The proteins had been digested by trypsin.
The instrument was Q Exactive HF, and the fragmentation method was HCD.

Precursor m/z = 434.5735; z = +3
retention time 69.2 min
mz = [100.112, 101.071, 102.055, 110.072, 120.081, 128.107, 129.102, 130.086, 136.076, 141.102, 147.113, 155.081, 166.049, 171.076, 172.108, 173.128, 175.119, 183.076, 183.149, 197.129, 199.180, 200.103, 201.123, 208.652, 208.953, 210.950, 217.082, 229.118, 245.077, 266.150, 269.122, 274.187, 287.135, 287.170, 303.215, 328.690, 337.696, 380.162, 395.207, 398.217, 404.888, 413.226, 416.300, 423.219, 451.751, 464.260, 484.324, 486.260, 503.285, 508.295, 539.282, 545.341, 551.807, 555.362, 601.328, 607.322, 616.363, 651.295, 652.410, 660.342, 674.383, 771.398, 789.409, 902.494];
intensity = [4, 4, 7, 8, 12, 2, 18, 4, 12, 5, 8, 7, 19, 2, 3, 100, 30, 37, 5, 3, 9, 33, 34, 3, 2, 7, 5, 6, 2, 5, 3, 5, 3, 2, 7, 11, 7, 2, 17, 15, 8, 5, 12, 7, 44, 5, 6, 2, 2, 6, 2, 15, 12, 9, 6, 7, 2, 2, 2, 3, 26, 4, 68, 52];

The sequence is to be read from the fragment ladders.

From precursor m/z 434.5735 and charge 3+, the neutral mass comes to 1300.699 Da.

y series, reading in from the C-terminus, initial value water plus a proton (19.018):
y1 175.119: +156.101 = R
y2 303.215: +128.096 = K
y3 416.300: +113.085 = L/I
y4 545.341: +129.041 = E
y5 674.383: +129.042 = E
y6 789.409: +115.026 = D
y7 902.494: +113.085 = L/I
Step from the final y ion to the whole peptide (MH+): 399.21 = a gap, not read here

b ladder from the N-terminus, baseline proton = 1.007:
b2 200.103: +199.096 = a gap that may be A + Q (this step gives no order)
b3 287.135: +87.032 = S

Across the two ladders, b 287.135 to the complement of y 902.494: 113.08 = L/I

The steps fix (199.096 Da)SLLDEELKR, where a mass stands for residues that they leave open. Mass does not tell L from I, so L stands for either.

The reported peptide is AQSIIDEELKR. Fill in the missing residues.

AQ accounts for the 199.096 gap (calc. 199.096).
Total: 1300.699 Da calculated, 1300.699 Da from the precursor.

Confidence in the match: 99%
Peak assignments:
internal SI-CO 173.13
y6 789.41
y7 902.49
y7^2 451.75
b2-NH3 183.08
internal SI 201.12
b2 200.10
y1 175.12
y5 674.38
y6^2 395.21
y4 545.34
y9^2 551.81
y3 416.30
y5-H2O^2 328.69
y10-NH3^2 607.32
y5^2 337.70
y2 303.22
Imm-E 102.06
y8^2 508.30
internal ID 229.12
internal DE-CO 217.08
y6-H2O 771.40
Imm-Q 101.07
b3-H2O 269.12
y3^2 208.65
a2 172.11
b3 287.14
internal DE 245.08